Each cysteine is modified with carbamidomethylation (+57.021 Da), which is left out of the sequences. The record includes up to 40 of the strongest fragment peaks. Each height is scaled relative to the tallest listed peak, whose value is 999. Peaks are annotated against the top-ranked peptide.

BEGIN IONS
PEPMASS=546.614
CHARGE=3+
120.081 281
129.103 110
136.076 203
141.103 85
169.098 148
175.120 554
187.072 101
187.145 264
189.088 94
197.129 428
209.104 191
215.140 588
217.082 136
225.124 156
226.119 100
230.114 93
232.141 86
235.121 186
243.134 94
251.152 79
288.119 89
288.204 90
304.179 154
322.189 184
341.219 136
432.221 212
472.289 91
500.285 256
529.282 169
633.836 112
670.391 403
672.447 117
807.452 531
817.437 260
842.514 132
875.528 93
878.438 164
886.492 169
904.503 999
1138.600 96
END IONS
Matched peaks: y1 (175.12), y4 (500.29), y6 (670.39), y7 (807.45), y8 (904.50), y10 (1138.60), y12 2+ (633.84), b2 (243.13), y8-H2O (886.49), b2-H2O (225.12), a2 (215.14), internal-EG (187.07), internal-PH (235.12), immonium F (120.08)
Putative peptide: ELEGASFPHGLPLDR
Probability: 99%
Alternatives: none
Modifications: none
Chemical formula: C73H112N20O23
Backbone bonds with an ion: 8 of 14
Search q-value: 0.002
Source protein: Linear gramicidin synthase subunit B (lgrB1, A0ABY3YSQ8)
Location: 2317-2331
Protein's organism: Streptomyces rimosus
Residues the ladder does not order: E1-L2, G4-A5, S6-F7, G10-L11, P12-D14

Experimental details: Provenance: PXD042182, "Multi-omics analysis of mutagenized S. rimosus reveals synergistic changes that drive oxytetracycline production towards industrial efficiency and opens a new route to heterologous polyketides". Taxon: Streptomyces rimosus subsp. rimosus. Recorded for this sample: material: cells. Peptides were generated by digestion with trypsin. Recorded on Q Exactive HF. Fragment peaks have been charge-reduced to 1+ wherever their charge could be determined.